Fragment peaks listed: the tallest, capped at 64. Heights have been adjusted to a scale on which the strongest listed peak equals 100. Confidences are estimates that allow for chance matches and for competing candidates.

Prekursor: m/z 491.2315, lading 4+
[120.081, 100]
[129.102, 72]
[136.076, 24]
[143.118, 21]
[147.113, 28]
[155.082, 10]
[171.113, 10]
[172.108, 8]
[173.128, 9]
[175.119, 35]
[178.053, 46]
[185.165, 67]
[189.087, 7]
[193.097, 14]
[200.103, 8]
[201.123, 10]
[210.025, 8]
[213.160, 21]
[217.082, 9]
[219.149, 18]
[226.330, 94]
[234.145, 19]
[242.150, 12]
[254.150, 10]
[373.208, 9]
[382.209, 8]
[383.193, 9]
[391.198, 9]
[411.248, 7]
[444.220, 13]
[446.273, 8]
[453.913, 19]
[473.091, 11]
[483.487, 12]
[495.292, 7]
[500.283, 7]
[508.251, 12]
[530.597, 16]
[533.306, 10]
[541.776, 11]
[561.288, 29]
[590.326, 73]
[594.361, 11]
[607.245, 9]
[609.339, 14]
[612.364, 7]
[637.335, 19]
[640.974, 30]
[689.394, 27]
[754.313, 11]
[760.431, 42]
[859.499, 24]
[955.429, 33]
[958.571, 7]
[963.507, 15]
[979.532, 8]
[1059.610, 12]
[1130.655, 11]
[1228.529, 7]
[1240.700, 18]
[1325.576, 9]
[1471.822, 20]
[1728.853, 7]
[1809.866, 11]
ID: FVKDFPGSEPC[Carbamidomethyl]HPTESK 90%
Molecular formula: C87H128N22O28S | Monoisotopic mass: 1960.8989 Da | Precursor error: -1.0 ppm | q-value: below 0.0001 | Protein: Septin-4 (Septin4, A0A096MJN4) | Residues: 18-34 | Species: Rattus norvegicus | Observed mass: 1960.897 Da | Stretches of unproven order: F1-F5, G7-E9, P10-H12, P13-E15
Ion assignments:
[120.081, 100] (imm F)
[129.102, 72] (y1-H2O)
[136.076, 24] (?)
[143.118, 21] (?)
[147.113, 28] (y1)
[155.082, 10] (?)
[171.113, 10] (?)
[172.108, 8] (?)
[173.128, 9] (?)
[175.119, 35] (?)
[178.053, 46] (?)
[185.165, 67] (?)
[189.087, 7] (?)
[193.097, 14] (?)
[200.103, 8] (?)
[201.123, 10] (?)
[210.025, 8] (?)
[213.160, 21] (?)
[217.082, 9] (?)
[219.149, 18] (a2)
[226.330, 94] (?)
[234.145, 19] (y2)
[242.150, 12] (?)
[254.150, 10] (?)
[373.208, 9] (?)
[382.209, 8] (?)
[383.193, 9] (?)
[391.198, 9] (int KDF)
[411.248, 7] (?)
[444.220, 13] (?)
[446.273, 8] (?)
[453.913, 19] (?)
[473.091, 11] (?)
[483.487, 12] (?)
[495.292, 7] (?)
[500.283, 7] (?)
[508.251, 12] (?)
[530.597, 16] (?)
[533.306, 10] (?)
[541.776, 11] (?)
[561.288, 29] (y5)
[590.326, 73] (?)
[594.361, 11] (?)
[607.245, 9] (?)
[609.339, 14] (a5)
[612.364, 7] (?)
[637.335, 19] (b5)
[640.974, 30] (?)
[689.394, 27] (?)
[754.313, 11] (?)
[760.431, 42] (?)
[859.499, 24] (?)
[955.429, 33] (y8)
[958.571, 7] (?)
[963.507, 15] (?)
[979.532, 8] (?)
[1059.610, 12] (?)
[1130.655, 11] (?)
[1228.529, 7] (y11)
[1240.700, 18] (?)
[1325.576, 9] (y12)
[1471.822, 20] (?)
[1728.853, 7] (?)
[1809.866, 11] (?)
Probably co-isolated: VLQATVVAVGSGGKGK (3+), giving 213.160 -> b2, 446.273 -> y5, 533.306 -> y6, 590.326 -> y7, 689.394 -> y8, 760.431 -> y9, 859.499 -> y10, 958.571 -> y11, 1059.610 -> y12, 1130.655 -> y13

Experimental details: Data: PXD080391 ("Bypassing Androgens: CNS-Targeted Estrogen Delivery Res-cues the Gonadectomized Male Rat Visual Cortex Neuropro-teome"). Source organism: Rattus norvegicus. The sample: strain: Brown Norway; material: visual cortex; treatment: orchiectomy. Digest: trypsin. For these measurements the instrument was Orbitrap Exploris 480.